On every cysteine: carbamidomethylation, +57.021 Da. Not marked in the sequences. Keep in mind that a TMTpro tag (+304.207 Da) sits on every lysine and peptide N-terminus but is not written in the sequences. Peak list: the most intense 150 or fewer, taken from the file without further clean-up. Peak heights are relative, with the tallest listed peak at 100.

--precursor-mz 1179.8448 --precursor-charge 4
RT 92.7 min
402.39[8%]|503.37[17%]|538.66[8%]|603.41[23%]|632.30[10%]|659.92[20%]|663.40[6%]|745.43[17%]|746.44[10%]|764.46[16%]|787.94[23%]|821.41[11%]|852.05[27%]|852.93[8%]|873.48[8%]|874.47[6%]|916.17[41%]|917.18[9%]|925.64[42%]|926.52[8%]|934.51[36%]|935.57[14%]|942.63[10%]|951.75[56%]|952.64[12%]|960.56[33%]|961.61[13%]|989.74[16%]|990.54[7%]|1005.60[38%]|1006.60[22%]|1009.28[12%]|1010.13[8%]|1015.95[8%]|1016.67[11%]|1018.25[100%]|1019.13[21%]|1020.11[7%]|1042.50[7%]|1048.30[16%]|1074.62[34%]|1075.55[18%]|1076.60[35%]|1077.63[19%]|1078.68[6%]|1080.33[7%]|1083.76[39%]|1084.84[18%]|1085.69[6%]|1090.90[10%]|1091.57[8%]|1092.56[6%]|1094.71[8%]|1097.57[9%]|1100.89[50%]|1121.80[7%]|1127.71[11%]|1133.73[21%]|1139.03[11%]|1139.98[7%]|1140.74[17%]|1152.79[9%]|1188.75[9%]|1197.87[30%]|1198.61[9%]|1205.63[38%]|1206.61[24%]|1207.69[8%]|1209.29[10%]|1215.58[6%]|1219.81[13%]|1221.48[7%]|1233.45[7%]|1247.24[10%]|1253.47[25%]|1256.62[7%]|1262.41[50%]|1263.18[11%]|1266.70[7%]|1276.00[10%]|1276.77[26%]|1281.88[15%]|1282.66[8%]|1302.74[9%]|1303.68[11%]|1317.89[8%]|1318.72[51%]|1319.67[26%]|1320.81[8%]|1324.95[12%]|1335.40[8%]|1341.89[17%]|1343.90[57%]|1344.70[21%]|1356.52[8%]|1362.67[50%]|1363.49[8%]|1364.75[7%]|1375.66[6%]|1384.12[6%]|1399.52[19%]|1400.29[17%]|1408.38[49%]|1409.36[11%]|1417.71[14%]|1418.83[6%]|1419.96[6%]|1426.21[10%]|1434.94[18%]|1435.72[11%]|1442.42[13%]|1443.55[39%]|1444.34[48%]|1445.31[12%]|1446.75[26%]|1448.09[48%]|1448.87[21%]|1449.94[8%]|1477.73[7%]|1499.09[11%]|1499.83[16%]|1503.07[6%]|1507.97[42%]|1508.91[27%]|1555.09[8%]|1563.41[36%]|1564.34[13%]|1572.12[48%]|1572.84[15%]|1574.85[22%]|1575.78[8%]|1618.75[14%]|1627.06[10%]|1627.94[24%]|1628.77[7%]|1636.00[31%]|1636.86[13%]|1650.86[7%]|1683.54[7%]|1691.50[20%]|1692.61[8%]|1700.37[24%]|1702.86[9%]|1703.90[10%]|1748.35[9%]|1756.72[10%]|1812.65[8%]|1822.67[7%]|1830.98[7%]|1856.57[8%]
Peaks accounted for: y5 (632.30); y6 (745.43); y7 (873.48); y8 (960.56); y9 (1074.62); y11 (1302.74); y12 (1417.71); y13++ (925.64); y14++ (989.74); y15++ (1018.25); y16++ (1083.76); y18++ (1197.87); y19++ (1262.41); y20++ (1343.90); y21++ (1408.38); y22++ (1443.55); y23++ (1507.97); y24++ (1572.12); y25++ (1636.00); y29++ (1856.57); b3 (663.40); b4 (764.46); b5 (821.41); b6 (934.51); b7 (1005.60); b8 (1076.60); b9 (1205.63); b10 (1318.72); b11 (1446.75); b12 (1574.85); b13 (1702.86); b14 (1830.98); b14++ (916.17); b19++ (1219.81); b21++ (1341.89); y7 isotope (874.47); b6 isotope (935.57); y8 isotope (961.61); b7 isotope (1006.60); y9 isotope (1075.55); b8 isotope (1077.63); b9 isotope (1206.61); b10 isotope (1319.67); b12 isotope (1575.78); b13 isotope (1703.90)
Candidates:
1. EQTTGLAAELQQQQAEYEDLMGQKDDLNSQLQESLR	99%
Mods: only the fixed ones | Molecular formula: C186[13C]14H325N51[15N]4O73S | Share of listed intensity explained: 46% | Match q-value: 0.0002 | Protein: GRIP1-associated protein 1 (GRIPAP1, Q4V328) | Position in protein: 361-396 | Measured neutral mass: 4715.350 Da

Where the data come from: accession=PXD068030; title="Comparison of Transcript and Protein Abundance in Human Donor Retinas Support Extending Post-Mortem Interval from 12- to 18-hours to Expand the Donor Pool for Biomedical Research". The sample analysed here came from Homo sapiens. The sample: material: retina (macular punch inferior to fovea); mixed in multiplex: post-mortem interval 12 h and 18 h, 7 donors; fraction: high pH fraction 24% acetonitrile. Proteins were proteolysed with trypsin. The fragmentation method was CID, and the measurements were made on Orbitrap Eclipse. The fragment scans are low resolution (about ±0.5 m/z).